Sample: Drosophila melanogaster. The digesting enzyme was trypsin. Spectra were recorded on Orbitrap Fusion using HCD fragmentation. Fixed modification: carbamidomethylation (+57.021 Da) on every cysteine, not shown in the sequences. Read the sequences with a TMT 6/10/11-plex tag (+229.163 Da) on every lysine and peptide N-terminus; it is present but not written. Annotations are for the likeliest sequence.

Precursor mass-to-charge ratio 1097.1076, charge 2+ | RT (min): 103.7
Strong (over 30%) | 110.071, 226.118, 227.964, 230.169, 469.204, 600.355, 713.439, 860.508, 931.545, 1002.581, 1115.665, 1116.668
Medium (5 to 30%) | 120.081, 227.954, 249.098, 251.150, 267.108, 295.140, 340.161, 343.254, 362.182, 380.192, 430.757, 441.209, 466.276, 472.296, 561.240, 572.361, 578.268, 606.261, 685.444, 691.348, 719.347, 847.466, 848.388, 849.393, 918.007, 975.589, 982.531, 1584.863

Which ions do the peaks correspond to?
110.07,Imm-H
120.08,Imm-F
226.12,int(PQ)
230.17,intact tag
249.10,int(EH-H2O)
251.15,int(HL)
267.11,int(EH)
340.16,int(PQN)
343.25,b1
362.18,int(EHL-H2O)
380.19,int(EHL)
469.20,int(PQNE)
472.30,b2
572.36,a3
600.36,b3
606.26,int(PQNEH)
685.44,a4
713.44,b4
719.35,int(PQNEHL)
860.51,b5
931.55,b6
1002.58,b7
1115.67,b8
1116.67,b8 13C

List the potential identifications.
LEQLFAALPQNEHLEVL
Estimated confidence: 99%
Close rivals: -

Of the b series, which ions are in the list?
b1, b2, b3, b4, b5, b6, b7 and b8.

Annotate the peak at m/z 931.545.
Identity of m/z 931.545: b6 - the first 6 residues (LEQLFA), charge 1+.

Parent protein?
Tropomodulin, isoform N (tmod, A0A0B4K6N4), residues 303 to 319 (not unique: other genes encoding it, 2).